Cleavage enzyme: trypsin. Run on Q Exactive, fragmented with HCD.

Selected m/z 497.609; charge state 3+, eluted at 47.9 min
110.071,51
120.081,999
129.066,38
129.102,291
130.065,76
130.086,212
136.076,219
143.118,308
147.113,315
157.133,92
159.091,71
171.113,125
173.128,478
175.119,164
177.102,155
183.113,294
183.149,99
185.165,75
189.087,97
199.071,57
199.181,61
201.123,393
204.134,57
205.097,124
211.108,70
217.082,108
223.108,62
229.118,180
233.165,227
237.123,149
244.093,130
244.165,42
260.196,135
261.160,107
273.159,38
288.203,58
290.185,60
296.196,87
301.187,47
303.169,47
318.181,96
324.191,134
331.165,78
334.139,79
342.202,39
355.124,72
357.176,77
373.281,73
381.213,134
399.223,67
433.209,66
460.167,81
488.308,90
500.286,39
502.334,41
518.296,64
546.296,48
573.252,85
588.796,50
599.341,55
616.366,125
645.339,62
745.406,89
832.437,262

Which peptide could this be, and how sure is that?
EVIGFISEQDLIK
How sure: firm, 99%
Not ruled out: nothing close

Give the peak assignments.
120.081 [Imm-F] | 201.123 [a2] | 147.113 [y1] | 143.118 [internal IG-CO] | 129.102 [y1-H2O] | 832.437 [y7] | 233.165 [internal FI-CO] | 130.086 [y1-NH3] | 229.118 [b2] | 177.102 [internal GF-CO] | 260.196 [y2] | 324.191 [b3-H2O] | 381.213 [b4-H2O] | 244.093 [internal QD] | 171.113 [internal IG] | 616.366 [y5] | 205.097 [internal GF] | 217.082 [internal SE] | 261.160 [internal FI] | 189.087 [internal SE-CO] | 318.181 [internal IGF] | 488.308 [y4] | 745.406 [y6] | 460.167 [internal SEQD] | 357.176 [internal QDL] | 373.281 [y3] | 211.108 [b2-H2O] | 399.223 [b4] | 518.296 [a5] | 199.071 [internal SE-H2O] | 599.341 [y5-NH3] | 546.296 [b5] | 342.202 [b3]

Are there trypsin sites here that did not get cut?
No missed sites.

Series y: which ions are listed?
y1, y2, y3, y4, y5, y6 and y7.